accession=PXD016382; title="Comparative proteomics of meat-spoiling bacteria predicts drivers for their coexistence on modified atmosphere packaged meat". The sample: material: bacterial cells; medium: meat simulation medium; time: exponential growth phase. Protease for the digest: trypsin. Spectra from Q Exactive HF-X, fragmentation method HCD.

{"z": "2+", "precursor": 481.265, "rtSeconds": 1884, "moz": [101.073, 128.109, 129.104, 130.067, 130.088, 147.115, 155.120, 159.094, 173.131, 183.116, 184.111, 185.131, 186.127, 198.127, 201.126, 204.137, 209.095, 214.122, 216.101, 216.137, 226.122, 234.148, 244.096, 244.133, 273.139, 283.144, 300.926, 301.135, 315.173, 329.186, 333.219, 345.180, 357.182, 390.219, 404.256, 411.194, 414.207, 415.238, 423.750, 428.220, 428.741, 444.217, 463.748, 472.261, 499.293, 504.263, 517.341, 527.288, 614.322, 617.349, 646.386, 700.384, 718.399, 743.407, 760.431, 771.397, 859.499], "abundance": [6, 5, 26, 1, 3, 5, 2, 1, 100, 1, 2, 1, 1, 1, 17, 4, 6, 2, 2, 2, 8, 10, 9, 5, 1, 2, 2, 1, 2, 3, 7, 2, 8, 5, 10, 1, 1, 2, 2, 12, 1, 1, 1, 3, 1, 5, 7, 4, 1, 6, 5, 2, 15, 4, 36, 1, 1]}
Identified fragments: 147.12 [y1+], 204.14 [y2+], 390.22 [y3+], 504.26 [y4+], 617.35 [y5+], 718.40 [y6+], 423.75 [y7++], 244.13 [b2+], 345.18 [b3+], 129.10 [y1-H2O+], 130.09 [y1-NH3+], 186.13 [y2-H2O+], 700.38 [y6-H2O+], 415.24 [y7-NH3++], 226.12 [b2-H2O+], 216.14 [a2+], 472.26 [parent-H2O++], 159.09 [Imm-W]
Best candidate: DKTINWGK
P(correct): 99%
Lower-ranked matches: n/a
Modifications: none; Elemental formula: C43H68N12O13; Calculated monoisotopic mass: 960.5029 Da; Source protein: Uncharacterized protein (BTBSAS_90058, A0A1D2LPM0); Position in protein: 29-36; Precursor neutral mass: 960.515 Da